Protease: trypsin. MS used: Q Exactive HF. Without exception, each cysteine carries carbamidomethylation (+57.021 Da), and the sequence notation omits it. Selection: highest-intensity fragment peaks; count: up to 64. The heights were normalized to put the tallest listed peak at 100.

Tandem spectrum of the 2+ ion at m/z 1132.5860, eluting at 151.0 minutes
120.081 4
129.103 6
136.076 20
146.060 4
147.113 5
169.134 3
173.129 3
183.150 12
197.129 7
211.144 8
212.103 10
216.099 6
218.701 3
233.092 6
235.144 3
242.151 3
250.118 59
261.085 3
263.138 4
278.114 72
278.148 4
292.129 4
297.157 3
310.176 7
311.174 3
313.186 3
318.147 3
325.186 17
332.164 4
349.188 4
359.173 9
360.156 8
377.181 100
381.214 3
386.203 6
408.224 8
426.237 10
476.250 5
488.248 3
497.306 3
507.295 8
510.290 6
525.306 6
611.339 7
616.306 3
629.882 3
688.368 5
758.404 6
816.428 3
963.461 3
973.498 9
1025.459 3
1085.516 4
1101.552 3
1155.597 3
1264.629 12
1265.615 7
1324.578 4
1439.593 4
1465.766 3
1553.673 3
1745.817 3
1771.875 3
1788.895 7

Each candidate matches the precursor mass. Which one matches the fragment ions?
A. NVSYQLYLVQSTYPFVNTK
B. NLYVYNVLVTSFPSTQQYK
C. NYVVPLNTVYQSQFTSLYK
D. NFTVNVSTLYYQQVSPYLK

Final answer: C, NYVVPLNTVYQSQFTSLYK.

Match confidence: 99%
Assignments:
b3	377.18
b2	278.11
a2	250.12
immonium Y	136.08
internal PLN	325.19
internal PL-CO	183.15
y10	1264.63
internal PLNT	426.24
b3-H2O	359.17
y8	973.50
internal PL	211.14
b3-NH3	360.16
y2	310.18
internal VP	197.13
y15	1788.90
y5	611.34
internal NT	216.10
internal PLNTV	525.31
y4	510.29
y6	758.40
y1-H2O	129.10
internal PLNTVY	688.37
b4	476.25
y1	147.11
a3	349.19
internal YV	263.14
immonium F	120.08
internal YQ	292.13
y9	1101.55
b2-NH3	261.09
internal YV-CO	235.14
y15-NH3	1771.88
internal VP-CO	169.13